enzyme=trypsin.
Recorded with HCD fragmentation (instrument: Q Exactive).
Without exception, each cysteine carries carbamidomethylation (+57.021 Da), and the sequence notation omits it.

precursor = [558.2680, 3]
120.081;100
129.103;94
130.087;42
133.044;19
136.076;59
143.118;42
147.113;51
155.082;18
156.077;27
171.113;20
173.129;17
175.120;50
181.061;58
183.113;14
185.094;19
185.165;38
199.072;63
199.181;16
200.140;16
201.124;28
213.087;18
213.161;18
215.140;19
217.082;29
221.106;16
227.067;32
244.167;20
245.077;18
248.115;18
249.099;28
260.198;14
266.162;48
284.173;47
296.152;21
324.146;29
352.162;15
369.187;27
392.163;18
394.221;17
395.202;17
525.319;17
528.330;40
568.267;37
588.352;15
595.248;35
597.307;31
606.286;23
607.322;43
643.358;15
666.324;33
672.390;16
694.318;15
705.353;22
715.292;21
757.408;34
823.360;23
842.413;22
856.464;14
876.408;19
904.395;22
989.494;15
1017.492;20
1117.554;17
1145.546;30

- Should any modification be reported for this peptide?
  No, none to report.

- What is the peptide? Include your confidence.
  EDPDRVECFLQHK
Est. probability: 99%

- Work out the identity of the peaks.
  F immonium 120.081, y1-18 129.103, y1 147.113, y2-18 266.162, y2 284.173, y1-17 130.087, b5-18 595.248, y10^2 666.324, b2-18 227.067, a2 217.082, internal PDR 369.187, b7-18 823.360, C(cam) immonium 133.044, b2 245.077, y3-18 394.221, y3-17 395.202, y4 525.319, y5 672.390, b6-18 694.318
Probable second peptide in the scan: HWPFM(+15.99)VVNDAGRPK, charge 3, m/z 557.28; its peaks: y2 244.167, b2 324.146, y5 528.330, b4 568.267, y6 643.358, y8 856.464